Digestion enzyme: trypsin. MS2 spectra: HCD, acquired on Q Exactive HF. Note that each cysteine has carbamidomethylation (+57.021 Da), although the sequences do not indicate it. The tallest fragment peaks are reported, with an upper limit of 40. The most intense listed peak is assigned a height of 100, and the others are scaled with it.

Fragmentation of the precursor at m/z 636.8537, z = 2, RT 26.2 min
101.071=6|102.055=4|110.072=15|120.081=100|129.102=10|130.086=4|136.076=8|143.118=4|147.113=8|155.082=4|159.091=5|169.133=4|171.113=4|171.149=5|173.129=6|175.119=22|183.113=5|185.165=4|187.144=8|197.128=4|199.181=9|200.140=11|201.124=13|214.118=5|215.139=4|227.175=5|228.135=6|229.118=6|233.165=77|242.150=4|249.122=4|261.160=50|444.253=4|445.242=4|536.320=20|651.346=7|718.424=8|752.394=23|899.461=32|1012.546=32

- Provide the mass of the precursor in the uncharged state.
  By the relation M = (m/z − 1.00728) × 2, M is 1271.693 Da.

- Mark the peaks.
  y1+ +R (175.119) | y4+ +TFL (536.320) | y5+ +D (651.346) | y6+ +T (752.394) | y7+ +F (899.461) | y8+ +L (1012.546) | b2+ +FL (261.160) | a2+ (233.165) | int LL-CO (199.181) | int LL (227.175) | int FT (249.122) | F immonium (120.081)

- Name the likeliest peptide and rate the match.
  FLLFTDTFLR
Assignment confidence: 99%
Not ruled out: n/a

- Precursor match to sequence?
  The expected m/z is 636.8530, making the error +1.1 ppm.